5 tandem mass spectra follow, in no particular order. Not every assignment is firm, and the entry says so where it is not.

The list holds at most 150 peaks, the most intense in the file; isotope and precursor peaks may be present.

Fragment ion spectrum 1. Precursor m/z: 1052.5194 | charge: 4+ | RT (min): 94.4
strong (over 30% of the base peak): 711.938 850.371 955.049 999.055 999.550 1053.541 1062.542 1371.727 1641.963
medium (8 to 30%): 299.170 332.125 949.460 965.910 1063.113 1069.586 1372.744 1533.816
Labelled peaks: y_8 (850.371); y_10 (1062.542); y_13 (1371.727); b_3 (299.170)
Plausible peptides:
  GLQLTESTLSALEELVNVSC[Carbamidomethyl]EEVDGC[Carbamidomethyl]PVILVC[Carbamidomethyl]GSQDVGK isolated at M+2 (low)

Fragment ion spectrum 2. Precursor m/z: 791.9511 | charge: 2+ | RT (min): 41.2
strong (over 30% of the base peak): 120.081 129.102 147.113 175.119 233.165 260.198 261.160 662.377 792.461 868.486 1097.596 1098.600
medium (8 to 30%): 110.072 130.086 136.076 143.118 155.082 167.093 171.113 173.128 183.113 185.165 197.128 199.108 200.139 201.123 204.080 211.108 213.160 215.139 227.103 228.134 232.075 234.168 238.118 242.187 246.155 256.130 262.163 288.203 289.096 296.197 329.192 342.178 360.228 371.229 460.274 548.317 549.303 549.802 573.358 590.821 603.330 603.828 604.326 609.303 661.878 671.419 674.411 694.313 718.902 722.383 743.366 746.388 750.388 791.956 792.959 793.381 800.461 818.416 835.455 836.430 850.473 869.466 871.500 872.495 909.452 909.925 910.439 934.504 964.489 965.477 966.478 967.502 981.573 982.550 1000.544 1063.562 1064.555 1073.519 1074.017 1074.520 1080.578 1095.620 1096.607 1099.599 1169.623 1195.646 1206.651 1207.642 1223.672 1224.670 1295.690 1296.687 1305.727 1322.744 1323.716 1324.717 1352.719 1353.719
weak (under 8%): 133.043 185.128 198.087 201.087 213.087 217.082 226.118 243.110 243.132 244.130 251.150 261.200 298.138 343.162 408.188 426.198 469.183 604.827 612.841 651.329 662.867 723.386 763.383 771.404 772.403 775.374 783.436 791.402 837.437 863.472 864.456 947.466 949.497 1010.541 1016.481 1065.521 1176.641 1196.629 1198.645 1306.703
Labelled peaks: y_1 (147.113); y_2 (260.198); y_4 (460.274); y_5 (573.358); y_6 (674.411); y_7 (868.486); y_8 (981.573); y_9 (1095.620); y_9^2 (548.317); y_10 (1223.672); y_11 (1322.744); y_11^2 (661.878); b_2 (261.160); b_3 (360.228); b_8 (1010.541); b_11 (1323.716); b_12^2 (718.902); y_1-H2O (129.102); y_1-NH3 (130.086); y_2-H2O (242.187); y_3-H2O (371.229); y_6-NH3^2 (329.192); y_7-H2O (850.473); y_10-NH3 (1206.651); y_10-H2O^2 (603.330); y_10-NH3^2 (603.828); y_11-NH3 (1305.727); b_10-H2O (1176.641); b_11-NH3 (1306.703); a_2 (233.165); a_8 (982.550); precursor-NH3^2 (783.436); precursor^2 (791.956); VQN internal (342.178); Imm-H (110.072); Imm-F (120.081); a_2 iso1 (234.168); y_2 iso1 (261.200); b_2 iso1 (262.163); y_10-NH3^2 iso1 (604.326); y_10-NH3^2 iso2 (604.827); precursor^2 iso1 (792.461); precursor^2 iso2 (792.959); y_10 iso1 (1224.670); b_11 iso1 (1324.717)
Plausible peptides:
  FLVQNIH[Carbamidomethyl]TLAELK (high)
Modified residues: carbamidomethylation on H7
Calculated mass: 1581.8879 Da

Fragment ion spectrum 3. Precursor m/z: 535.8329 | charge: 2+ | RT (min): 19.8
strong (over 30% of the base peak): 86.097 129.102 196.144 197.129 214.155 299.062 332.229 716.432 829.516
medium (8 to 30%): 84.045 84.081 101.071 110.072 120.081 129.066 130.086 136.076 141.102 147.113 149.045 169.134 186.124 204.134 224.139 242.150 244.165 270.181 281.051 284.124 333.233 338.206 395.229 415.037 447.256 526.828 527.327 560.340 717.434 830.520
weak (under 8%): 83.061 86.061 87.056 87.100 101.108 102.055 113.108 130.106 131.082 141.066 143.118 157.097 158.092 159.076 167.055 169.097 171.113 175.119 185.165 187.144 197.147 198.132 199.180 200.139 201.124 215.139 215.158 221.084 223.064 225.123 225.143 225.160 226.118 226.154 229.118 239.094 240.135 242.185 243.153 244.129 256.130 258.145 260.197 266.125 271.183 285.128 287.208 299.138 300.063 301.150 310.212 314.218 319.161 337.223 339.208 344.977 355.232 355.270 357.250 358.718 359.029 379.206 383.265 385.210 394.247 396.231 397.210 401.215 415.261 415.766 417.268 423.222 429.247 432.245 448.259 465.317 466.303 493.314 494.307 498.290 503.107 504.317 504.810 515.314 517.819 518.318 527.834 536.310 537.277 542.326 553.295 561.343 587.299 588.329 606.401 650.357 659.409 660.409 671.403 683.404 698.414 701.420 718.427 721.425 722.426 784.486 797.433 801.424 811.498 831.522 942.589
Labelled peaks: y_1 (147.113); y_2 (332.229); y_3 (447.256); y_4 (560.340); y_5 (659.409); y_6 (716.432); y_6^2 (358.718); y_7 (829.516); y_7^2 (415.261); b_2 (242.150); b_3 (355.232); y_1-H2O (129.102); y_1-NH3 (130.086); y_2-H2O (314.218); y_3-H2O (429.247); y_4-H2O (542.326); y_6-H2O (698.414); y_7-H2O (811.498); b_2-H2O (224.139); b_2-NH3 (225.123); b_3-H2O (337.223); b_3-NH3 (338.206); b_4-H2O (394.247); b_4-NH3 (395.229); b_5-H2O (493.314); b_6-H2O (606.401); b_7-H2O (721.425); a_1 (101.071); a_2 (214.155); precursor-H2O^2 (526.828); LG-CO internal (143.118); GV internal (157.097); LG internal (171.113); ID-CO internal (201.124); ID internal (229.118); LGV internal (270.181); DK[Carbamidomethyl] internal (301.150); ILGV internal (383.265); GVID internal (385.210); Imm-Q-NH3 (84.045); Imm-K-NH3 (84.081); Imm-L/I (86.097); Imm-K (101.108); Imm-L/I iso1 (87.100); y_1-H2O iso1 (130.106); a_2 iso1 (215.158); b_2-H2O iso1 (225.143); b_2 iso1 (243.153); LGV internal iso1 (271.183); y_2 iso1 (333.233); b_3-NH3 iso1 (339.208); b_4-NH3 iso1 (396.231); y_7^2 iso1 (415.766); y_3 iso1 (448.259); precursor-H2O^2 iso1 (527.327); precursor-H2O^2 iso2 (527.834); y_4 iso1 (561.343); y_5 iso1 (660.409); y_6 iso1 (717.434); b_7-H2O iso1 (722.426); y_7 iso1 (830.520); y_7 iso2 (831.522)
Plausible peptides:
  QILGVIDK[Carbamidomethyl]K (moderate)

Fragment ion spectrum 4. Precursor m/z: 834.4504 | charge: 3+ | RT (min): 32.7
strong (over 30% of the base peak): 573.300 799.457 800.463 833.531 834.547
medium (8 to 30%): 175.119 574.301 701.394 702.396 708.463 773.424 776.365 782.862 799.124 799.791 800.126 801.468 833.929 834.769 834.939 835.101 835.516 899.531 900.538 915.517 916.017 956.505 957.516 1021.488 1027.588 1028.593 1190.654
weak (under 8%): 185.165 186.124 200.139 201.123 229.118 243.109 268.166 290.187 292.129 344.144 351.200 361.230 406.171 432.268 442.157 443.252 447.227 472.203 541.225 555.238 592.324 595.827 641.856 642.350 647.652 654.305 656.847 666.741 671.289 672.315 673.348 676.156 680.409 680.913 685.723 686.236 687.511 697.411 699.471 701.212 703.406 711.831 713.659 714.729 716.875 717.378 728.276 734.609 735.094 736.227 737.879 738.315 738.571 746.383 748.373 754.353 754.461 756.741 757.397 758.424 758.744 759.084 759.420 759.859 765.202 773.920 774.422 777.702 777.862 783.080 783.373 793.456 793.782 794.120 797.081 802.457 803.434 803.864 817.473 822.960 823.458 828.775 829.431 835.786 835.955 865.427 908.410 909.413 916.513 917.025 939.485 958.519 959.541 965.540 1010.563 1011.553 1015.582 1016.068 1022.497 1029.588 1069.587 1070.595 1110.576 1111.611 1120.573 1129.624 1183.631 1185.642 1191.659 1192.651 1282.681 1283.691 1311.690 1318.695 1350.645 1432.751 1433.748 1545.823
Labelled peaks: y_1 (175.119); y_5 (573.300); y_6 (701.394); y_6^2 (351.200); y_7 (800.463); y_8 (899.531); y_9 (1027.588); y_10 (1190.654); y_10^2 (595.827); y_12 (1432.751); y_12^2 (716.875); y_13 (1545.823); y_13^2 (773.424); y_14^2 (822.960); y_15^2 (915.517); y_17^2 (1015.582); b_2 (229.118); b_3 (344.144); b_4 (472.203); b_6 (672.315); b_8 (956.505); b_9 (1069.587); b_10 (1183.631); b_10^2 (592.324); b_11 (1311.690); b_12^2 (737.879); y_9-NH3 (1010.563); b_5-H2O (555.238); b_6-H2O (654.305); b_8-NH3 (939.485); a_2 (201.123); a_11 (1283.691); precursor-NH3^3 (828.775); NQ internal (243.109); QY internal (292.129); NQY internal (406.171); y_5 iso1 (574.301); y_6 iso1 (702.396); y_12^2 iso1 (717.378); y_13^2 iso1 (773.920); y_13^2 iso2 (774.422); y_7 iso1 (801.468); y_14^2 iso1 (823.458); y_8 iso1 (900.538); y_15^2 iso1 (916.017); y_15^2 iso2 (916.513); b_8 iso1 (957.516); b_8 iso2 (958.519); y_9 iso1 (1028.593); y_9 iso2 (1029.588); b_9 iso1 (1070.595); y_10 iso1 (1191.659); y_12 iso1 (1433.748)
Plausible peptides:
  IDDQTVK[Carbamidomethyl]VINQYQVVKPTAER (high)
Modified residues: carbamidomethylation on K7
Calculated mass: 2500.3286 Da

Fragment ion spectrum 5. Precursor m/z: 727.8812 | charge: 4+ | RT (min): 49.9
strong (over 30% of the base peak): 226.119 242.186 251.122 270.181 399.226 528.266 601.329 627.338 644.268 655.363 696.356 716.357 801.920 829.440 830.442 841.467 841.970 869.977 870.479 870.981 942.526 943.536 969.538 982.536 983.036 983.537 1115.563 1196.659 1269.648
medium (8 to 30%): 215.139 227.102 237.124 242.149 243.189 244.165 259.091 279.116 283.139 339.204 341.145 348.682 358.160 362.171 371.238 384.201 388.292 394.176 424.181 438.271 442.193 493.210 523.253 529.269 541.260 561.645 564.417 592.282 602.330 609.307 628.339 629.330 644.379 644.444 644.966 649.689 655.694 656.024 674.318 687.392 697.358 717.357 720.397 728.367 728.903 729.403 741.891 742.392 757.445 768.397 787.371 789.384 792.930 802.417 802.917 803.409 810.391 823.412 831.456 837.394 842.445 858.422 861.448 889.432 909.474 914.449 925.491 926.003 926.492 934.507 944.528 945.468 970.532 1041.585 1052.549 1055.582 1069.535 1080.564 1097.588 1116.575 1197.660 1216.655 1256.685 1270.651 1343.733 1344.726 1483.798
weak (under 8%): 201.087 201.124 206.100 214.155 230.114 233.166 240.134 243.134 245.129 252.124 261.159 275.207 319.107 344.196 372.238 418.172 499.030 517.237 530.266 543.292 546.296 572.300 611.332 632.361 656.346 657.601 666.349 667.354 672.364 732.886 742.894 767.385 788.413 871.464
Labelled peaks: y_2 (275.207); y_3 (388.292); y_5 (632.361); y_8 (969.538); y_9 (1097.588); y_10 (1196.659); y_11 (1343.733); y_11^2 (672.364); y_14^2 (792.930); y_15^2 (841.467); y_16^2 (869.977); y_18^2 (982.536); y_18^3 (655.363); b_2 (270.181); b_3 (399.226); b_4 (528.266); b_5 (627.338); b_6 (787.371); y_9-NH3 (1080.564); y_12-NH3^2 (720.397); y_17-NH3^2 (925.491); y_20-H2O^2 (1052.549); a_2 (242.186); PGA internal (226.119); GAL internal (242.149); PQG internal (283.139); C[Carbamidomethyl]AS internal (319.107); PGAL internal (339.204); EEV internal (358.160); VC[Carbamidomethyl]AS internal (418.172); a_2 iso1 (243.189); b_4 iso1 (529.269); b_5 iso1 (628.339); y_18^3 iso1 (655.694); y_18^3 iso2 (656.024); y_15^2 iso1 (841.970); y_16^2 iso1 (870.479); y_16^2 iso2 (870.981); y_18^2 iso1 (983.036); y_18^2 iso2 (983.537); y_10 iso1 (1197.660); y_11 iso1 (1344.726)
Plausible peptides:
  [Carbamidomethyl]-VLEEVC[Carbamidomethyl]ASPQGPGALFVQSHLEDLKK (moderate)

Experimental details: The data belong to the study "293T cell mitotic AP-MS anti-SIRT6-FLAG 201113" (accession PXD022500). Sample from Homo sapiens. The sample: strain: HEK293T; material: cells; treatment: paclitaxel (mitotic arrest); time: mitosis; medium: DMEM with 10% fetal bovine serum; extract: anti-FLAG immunoprecipitation, in-gel digest. Digest: trypsin. Tandem mass spectra were obtained on Q Exactive HF by means of HCD fragmentation.